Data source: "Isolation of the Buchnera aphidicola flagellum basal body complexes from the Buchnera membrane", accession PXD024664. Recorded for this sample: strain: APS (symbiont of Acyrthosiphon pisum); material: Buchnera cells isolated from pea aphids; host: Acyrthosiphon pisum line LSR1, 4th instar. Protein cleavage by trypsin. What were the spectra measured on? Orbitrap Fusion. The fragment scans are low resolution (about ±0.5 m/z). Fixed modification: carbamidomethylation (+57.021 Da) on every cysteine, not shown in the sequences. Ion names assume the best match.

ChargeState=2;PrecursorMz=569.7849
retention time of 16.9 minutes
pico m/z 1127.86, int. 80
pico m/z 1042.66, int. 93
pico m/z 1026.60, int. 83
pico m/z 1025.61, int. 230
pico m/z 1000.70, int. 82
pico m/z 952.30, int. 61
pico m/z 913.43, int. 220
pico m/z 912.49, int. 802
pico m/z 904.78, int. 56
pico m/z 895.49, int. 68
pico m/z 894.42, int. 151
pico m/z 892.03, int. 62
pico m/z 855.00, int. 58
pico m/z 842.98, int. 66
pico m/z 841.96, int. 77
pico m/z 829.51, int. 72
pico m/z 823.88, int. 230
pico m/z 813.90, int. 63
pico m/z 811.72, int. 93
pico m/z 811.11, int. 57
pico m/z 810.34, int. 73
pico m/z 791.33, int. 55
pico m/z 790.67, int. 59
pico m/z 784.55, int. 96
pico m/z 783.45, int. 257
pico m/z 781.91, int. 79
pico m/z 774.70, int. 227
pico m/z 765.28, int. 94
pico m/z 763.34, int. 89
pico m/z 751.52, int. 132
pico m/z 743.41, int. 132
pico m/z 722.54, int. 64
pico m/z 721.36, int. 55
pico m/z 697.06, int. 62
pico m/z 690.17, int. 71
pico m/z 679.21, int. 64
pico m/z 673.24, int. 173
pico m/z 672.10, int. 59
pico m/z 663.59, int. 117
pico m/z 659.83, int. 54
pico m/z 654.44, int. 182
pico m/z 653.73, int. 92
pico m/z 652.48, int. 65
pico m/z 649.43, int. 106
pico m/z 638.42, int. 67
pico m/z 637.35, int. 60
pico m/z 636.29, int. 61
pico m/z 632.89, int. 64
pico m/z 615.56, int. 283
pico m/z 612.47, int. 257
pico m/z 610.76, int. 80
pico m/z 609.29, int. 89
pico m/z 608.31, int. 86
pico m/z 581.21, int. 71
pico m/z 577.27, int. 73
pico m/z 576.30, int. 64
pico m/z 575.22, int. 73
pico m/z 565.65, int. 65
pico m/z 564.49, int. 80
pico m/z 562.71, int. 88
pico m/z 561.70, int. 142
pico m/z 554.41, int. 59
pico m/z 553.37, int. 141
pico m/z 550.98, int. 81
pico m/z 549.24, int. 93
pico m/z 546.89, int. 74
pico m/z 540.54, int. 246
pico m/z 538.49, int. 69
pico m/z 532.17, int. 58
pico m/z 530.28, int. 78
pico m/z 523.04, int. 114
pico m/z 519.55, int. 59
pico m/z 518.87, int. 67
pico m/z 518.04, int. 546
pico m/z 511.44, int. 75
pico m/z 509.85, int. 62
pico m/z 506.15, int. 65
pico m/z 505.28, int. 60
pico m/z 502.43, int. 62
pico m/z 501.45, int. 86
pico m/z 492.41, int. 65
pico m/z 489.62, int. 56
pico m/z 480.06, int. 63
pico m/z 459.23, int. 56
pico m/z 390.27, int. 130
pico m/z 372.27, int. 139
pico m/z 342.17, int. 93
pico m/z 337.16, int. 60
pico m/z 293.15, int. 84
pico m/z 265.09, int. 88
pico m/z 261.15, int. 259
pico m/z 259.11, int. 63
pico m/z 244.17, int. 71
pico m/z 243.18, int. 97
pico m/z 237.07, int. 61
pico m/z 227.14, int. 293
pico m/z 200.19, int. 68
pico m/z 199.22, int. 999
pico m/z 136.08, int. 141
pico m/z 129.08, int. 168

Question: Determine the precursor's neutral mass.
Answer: That works out to 1137.555 Da: (m/z − 1.00728) × 2.

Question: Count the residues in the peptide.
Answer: 9 residues.

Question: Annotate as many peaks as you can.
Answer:
* 261.15 = y_2 +NK
* 390.27 = y_3 +E
* 553.37 = y_4 +Y
* 654.44 = y_5 +T
* 783.45 = y_6 +E
* 912.49 = y_7 +E
* 1025.61 = y_8 +I
* 227.14 = b_2 +II
* 243.18 = y_2-18
* 372.27 = y_3-18
* 636.29 = y_5-18
* 894.42 = y_7-18
* 199.22 = a_2
* 136.08 = Imm-Y
* 554.41 = y_4 iso1
* 784.55 = y_6 iso1
* 913.43 = y_7 iso1
* 1026.60 = y_8 iso1

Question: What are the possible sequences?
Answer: IIEETYENK
Match confidence: 99%

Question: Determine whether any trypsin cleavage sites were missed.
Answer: Count: 0.